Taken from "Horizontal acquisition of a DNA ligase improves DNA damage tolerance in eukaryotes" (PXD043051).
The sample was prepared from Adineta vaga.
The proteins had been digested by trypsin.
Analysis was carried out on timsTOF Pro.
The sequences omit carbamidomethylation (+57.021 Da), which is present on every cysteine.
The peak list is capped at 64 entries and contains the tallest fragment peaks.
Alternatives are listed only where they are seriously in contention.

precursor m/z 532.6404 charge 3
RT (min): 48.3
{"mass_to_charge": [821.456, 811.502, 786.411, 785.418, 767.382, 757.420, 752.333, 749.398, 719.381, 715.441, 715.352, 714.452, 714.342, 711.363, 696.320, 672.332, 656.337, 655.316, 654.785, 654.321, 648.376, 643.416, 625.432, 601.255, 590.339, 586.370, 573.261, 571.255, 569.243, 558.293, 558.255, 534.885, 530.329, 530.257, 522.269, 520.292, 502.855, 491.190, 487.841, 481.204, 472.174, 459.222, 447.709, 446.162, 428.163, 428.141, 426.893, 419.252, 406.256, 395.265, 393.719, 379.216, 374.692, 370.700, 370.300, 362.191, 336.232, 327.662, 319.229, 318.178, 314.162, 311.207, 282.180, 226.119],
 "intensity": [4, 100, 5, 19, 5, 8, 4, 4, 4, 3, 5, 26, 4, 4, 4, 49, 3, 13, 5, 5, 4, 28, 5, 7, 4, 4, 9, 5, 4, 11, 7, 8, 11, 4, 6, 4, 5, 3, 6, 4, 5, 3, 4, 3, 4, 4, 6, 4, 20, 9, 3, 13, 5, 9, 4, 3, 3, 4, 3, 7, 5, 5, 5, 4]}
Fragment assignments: y3 +GNK = 318.18, y5 +LV = 530.33, y6 +I = 643.42, y7 +A = 714.45, y8 +P = 811.50, y8++ = 406.26, b6 = 558.29, b7 +N = 672.33, b8 +I = 785.42, b12++ = 590.34, b7-H2O = 654.32, b7-H2O++ = 327.66, a8 = 757.42, IPA internal = 282.18, IPAI internal = 395.27
Interpretation: VKN(deam)GGTNIPAILVGNK, probability 0.85 / VKNGGTN(deam)IPAILVGNK, probability 0.05
Molecular formula: C70H122N20O22 | Monoisotopic mass: 1594.9043 Da | Precursor error: -3.1 ppm | Cleavages seen: 8 of 15 | Observed mass: 1594.899 Da